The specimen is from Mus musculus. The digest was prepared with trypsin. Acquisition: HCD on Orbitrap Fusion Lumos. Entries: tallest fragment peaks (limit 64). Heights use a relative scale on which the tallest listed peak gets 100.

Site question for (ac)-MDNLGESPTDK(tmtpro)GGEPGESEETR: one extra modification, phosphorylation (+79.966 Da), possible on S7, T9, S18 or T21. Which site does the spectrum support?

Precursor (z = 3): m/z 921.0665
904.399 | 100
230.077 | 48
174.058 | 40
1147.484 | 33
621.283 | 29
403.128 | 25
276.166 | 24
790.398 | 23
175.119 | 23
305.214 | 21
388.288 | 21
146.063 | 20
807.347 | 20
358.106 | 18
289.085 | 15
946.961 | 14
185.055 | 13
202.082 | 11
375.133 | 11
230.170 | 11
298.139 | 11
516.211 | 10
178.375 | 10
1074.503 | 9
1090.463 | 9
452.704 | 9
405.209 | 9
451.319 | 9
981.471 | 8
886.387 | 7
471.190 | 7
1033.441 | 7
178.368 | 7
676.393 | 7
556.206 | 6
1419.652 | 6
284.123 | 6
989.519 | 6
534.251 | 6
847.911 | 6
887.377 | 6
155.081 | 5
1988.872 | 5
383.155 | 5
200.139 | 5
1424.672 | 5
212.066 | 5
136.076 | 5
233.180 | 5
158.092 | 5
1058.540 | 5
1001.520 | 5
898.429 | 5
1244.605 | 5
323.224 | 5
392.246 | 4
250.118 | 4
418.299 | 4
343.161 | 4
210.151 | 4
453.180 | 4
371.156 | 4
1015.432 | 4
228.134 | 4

The peptide is (ac)-MDNLGES(ph)PTDK(tmtpro)GGEPGESEETR, with the modification on S7. A fit to y14++ at 898.429 and y15++ at 946.961 is obtained with S7 and not with T9. When tested against y5+ at 621.283, y8+ at 904.399 and y11+ at 1147.484, the placement at S7 holds and the placement at S18 does not. Judged by y5+ at 621.283, y8+ at 904.399 and y11+ at 1147.484, the fit is to S7 and not to T21.

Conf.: 0.99
Ions assigned: a1+ at 146.06, internal-PG at 155.08, y1-NH3+ at 158.09, b1+ at 174.06, y1+ at 175.12, internal-NL-CO at 200.14, internal-DN-CO at 202.08, internal-NL at 228.13, internal-DN at 230.08, y2+ at 276.17, internal-GEP at 284.12, b2+ at 289.09, tag ion at 305.21, internal-DNL at 343.16, internal-PGES at 371.16, a3+ at 375.13, b3+ at 403.13, y3+ at 405.21, y8++ at 452.70, b4+ at 516.21, y4+ at 534.25, b5-NH3+ at 556.21, y5+ at 621.28, internal-K(tmtpro)GGE at 676.39, y12++ at 790.40, y7+ at 807.35, y13++ at 847.91, y8-H2O+ at 886.39, y8-NH3+ at 887.38, y14++ at 898.43, y8+ at 904.40, y15++ at 946.96, y16-H3PO4++ at 981.47, y9-H2O+ at 1015.43, y9+ at 1033.44, y18-H3PO4++ at 1074.50, y10+ at 1090.46, y11+ at 1147.48